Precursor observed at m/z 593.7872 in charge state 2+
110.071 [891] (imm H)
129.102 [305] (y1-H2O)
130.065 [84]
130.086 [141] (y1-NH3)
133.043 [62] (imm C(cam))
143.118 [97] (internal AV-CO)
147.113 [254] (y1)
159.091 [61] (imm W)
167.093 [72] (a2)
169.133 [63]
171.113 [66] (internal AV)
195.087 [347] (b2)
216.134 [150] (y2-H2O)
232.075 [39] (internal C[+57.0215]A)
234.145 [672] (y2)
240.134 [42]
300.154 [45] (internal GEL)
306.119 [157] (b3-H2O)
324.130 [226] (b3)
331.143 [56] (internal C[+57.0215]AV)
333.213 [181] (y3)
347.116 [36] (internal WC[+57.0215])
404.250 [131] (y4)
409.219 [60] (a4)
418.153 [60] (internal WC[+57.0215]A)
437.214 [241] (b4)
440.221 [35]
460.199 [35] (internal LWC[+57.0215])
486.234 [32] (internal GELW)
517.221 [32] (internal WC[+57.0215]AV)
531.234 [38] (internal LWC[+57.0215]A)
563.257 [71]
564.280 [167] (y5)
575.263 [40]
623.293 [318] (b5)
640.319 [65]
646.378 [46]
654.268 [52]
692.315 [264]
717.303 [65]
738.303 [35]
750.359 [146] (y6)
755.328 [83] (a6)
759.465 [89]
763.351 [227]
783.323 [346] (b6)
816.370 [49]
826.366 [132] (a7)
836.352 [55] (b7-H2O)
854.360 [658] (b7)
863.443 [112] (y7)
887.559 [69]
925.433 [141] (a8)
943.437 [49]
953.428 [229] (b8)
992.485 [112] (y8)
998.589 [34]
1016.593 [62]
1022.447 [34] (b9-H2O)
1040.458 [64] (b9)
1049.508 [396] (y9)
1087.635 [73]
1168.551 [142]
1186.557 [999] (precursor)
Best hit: HGELWC[+57.0215]AVSK, probability 99%
Molecular formula: C52H79N15O15S; Intensity explained: 84%; Order not fixed by the main ion series: none

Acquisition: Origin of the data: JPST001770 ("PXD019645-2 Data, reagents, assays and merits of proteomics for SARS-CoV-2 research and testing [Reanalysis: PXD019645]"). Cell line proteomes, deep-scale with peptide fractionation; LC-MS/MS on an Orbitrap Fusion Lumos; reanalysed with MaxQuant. Protease: trypsin. Instrument: Orbitrap Fusion Lumos.